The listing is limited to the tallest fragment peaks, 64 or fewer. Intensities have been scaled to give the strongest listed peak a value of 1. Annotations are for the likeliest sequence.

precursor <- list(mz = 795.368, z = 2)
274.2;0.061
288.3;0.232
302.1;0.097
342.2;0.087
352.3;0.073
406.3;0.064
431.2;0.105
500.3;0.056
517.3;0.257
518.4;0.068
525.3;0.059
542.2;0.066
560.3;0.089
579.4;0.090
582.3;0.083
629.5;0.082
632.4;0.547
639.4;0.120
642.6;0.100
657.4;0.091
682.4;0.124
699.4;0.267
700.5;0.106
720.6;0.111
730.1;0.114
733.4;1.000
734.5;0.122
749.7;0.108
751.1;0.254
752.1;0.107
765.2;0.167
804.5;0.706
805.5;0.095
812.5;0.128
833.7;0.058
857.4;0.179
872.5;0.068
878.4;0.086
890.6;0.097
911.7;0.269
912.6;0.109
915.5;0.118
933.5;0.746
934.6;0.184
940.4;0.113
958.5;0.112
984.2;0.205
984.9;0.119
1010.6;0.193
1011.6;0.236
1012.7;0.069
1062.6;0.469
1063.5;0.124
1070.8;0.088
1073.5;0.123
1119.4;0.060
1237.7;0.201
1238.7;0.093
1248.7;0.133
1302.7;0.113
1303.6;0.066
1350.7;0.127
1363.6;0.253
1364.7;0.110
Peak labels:
  288.3 y2+
  517.3 y4+
  632.4 y5+
  733.4 y6+
  804.5 y7+
  933.5 y8+
  1119.4 y9+
  560.3 y9++
  1363.6 y11+
  682.4 y11++
  342.2 b3+
  657.4 b5+
  857.4 b7+
  958.5 b8+
  1073.5 b9+
  1302.7 b11+
  500.3 y4-NH3+
  639.4 b5-H2O+
  940.4 b8-H2O+
  518.4 y4+ isotope
  734.5 y6+ isotope
  805.5 y7+ isotope
  934.6 y8+ isotope
  1303.6 b11+ isotope
  1364.7 y11+ isotope
Putative peptide: LLDEE(cam)EATDNDLR (prob. 0.40); or LLDE(cam)EEATDNDLR (prob. 0.35)
Positional isomers that this scan does not fully resolve.
Neutral mass: 1588.721 Da

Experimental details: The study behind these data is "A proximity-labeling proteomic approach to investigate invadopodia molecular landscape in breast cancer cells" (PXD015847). This one is from Homo sapiens. Recorded for this sample: strain: MDA-MB-231; material: cells; extract: avidin pulldown of biotinylated proteins. Digest: trypsin. The instrument in this experiment was LTQ Orbitrap Velos. Fragment tolerance: 0.5 m/z.